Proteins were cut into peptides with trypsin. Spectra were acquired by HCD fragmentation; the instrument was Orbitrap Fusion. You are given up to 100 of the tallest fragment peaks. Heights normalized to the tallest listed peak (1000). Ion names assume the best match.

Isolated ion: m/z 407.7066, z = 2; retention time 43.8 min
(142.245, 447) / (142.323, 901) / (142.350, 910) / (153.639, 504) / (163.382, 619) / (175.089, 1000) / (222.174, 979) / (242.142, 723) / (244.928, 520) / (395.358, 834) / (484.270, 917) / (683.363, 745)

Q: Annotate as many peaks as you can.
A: 222.17 y2 +AK(+4.03) | 484.27 y4 +FD | 683.36 y6 +AQ | 175.09 a2

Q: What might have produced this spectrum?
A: MAQFDAK(+4.03) 0.98

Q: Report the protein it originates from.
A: Elongation factor 1-gamma (EEF1G, P26641), residues 213 to 219.